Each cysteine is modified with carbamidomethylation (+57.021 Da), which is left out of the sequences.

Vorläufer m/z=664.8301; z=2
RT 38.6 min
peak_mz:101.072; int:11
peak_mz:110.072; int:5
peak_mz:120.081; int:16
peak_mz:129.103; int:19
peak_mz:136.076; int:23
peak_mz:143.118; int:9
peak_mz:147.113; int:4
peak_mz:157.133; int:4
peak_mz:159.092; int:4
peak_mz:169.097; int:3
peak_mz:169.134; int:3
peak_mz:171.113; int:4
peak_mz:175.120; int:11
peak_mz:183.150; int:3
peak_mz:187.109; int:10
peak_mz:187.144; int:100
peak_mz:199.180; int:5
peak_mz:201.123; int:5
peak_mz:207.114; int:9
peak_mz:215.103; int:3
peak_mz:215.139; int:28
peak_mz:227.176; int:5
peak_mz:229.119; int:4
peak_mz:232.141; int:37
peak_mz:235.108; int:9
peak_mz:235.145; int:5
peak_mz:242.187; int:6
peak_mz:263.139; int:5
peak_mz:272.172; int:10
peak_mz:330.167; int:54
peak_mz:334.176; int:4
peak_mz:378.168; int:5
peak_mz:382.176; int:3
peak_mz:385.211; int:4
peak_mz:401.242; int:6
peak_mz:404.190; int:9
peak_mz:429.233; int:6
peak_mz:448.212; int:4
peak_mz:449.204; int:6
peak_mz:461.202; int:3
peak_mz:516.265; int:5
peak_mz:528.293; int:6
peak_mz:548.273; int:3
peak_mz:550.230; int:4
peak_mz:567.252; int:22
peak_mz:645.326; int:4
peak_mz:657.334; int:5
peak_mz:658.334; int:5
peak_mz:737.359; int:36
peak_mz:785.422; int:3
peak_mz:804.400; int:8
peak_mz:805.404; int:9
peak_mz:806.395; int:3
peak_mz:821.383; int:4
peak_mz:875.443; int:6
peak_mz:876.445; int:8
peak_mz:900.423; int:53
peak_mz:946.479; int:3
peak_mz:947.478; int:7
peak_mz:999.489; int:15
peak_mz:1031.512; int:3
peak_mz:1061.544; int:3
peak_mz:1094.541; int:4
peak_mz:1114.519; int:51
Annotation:
* 175.120 = y1
* 232.141 = y2
* 404.190 = y4
* 567.252 = y5
* 737.359 = y7
* 900.423 = y8
* 999.489 = y9
* 1114.519 = y10
* 215.139 = b2
* 330.167 = b3
* 429.233 = b4
* 550.230 = y5-NH3
* 645.326 = b6-H2O
* 187.144 = a2
* 401.242 = a4
* 143.118 = int. AV-CO
* 171.113 = int. AV
* 187.109 = int. DV-CO
* 201.123 = int. ID-CO
* 207.114 = int. YA-CO
* 215.103 = int. DV
* 229.119 = int. ID
* 235.108 = int. YA
* 235.145 = int. VY-CO
* 263.139 = int. VY
* 334.176 = int. VYA
* 378.168 = int. DVY
* 449.204 = int. DVYA
* 136.076 = imm Y
Likeliest peptide: TIDVYAVYGDGR
Estimated probability: 99%
Mods: none; Elemental formula: C59H89N15O20; Calculated mass: 1327.6408 Da; Share of listed intensity explained: 73%; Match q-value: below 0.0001; Observed mass: 1327.646 Da; Residues the ladder does not order: T1-I2, A6-V7, G9-D10

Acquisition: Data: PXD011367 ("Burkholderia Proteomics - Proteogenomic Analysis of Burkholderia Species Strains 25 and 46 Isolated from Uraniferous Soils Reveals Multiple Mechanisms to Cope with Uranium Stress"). The biological material was derived from Burkholderia sp. H5.7(2011). Recorded for this sample: strain: SRS-46; genome: SAMN08567954; material: cells; treatment: uranyl nitrate; dose: 1000 µM uranium; time: 1 day; medium: 4 M medium with 0.04% yeast extract. Proteins were proteolysed with trypsin. MS used: Q Exactive.